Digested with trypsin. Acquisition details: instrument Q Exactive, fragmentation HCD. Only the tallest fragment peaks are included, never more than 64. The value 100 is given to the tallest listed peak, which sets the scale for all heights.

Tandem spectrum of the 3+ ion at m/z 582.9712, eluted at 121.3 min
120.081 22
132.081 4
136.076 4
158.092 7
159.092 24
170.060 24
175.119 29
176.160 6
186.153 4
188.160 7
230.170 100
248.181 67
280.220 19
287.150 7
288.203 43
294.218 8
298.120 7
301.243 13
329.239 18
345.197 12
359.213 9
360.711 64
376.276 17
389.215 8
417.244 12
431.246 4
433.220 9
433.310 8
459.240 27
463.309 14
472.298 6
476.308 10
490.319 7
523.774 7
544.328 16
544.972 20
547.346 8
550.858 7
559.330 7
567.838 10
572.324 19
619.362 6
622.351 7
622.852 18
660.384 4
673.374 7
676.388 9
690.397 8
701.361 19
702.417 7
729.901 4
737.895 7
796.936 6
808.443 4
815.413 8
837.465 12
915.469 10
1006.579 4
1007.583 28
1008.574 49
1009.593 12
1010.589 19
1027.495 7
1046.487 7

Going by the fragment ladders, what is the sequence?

The precursor sits at m/z 582.9712 with charge 3+, so the neutral mass is 1745.892 Da.

Reading the y ions from the C-terminus, with water plus a proton (19.018) as the start:
y1 175.119: +156.101 = R
y2 288.203: +113.084 = L/I
y3 417.244: +129.041 = E
Spacing between the final y ion and MH+: 1329.66 = a stretch of undetermined residues

Reading the b ions from the N-terminus, with a proton (1.007) as the start:
b1 345.197: +344.190 = D with the terminal +229.16
b2 459.240: +114.043 = N
b3 572.324: +113.084 = L/I
b4 701.361: +129.037 = E
b5 815.413: +114.052 = N
b7 1027.495: +212.082 = a gap that fits D + P (order open)

From b 1027.495, y 417.244 and the neutral mass: 303.17 = a gap that fits F + R (order open)

These singly charged ions give only part of the sequence: [+229.1629]-DNLEN[212.082][303.17]ELR. Leu and Ile weigh the same, so both are written L.

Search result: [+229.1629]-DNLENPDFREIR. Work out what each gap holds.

212.082: PD, 212.080 by calculation
303.17: FR, 303.170 by calculation
The whole peptide comes to 1745.890 Da, against 1745.892 measured.

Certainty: 99%
Ions assigned:
y1: 175.119
y2: 288.203
y3: 417.244
y5 2+: 360.711
y8 2+: 523.774
b1: 345.197
b2: 459.240
b3: 572.324
b4: 701.361
b5: 815.413
b7: 1027.495
y1-NH3: 158.092
y7-NH3: 915.469
a2: 431.246
a3: 544.328
a4: 673.374
internal FRE: 433.220
imm(F): 120.081
tag ion: 230.170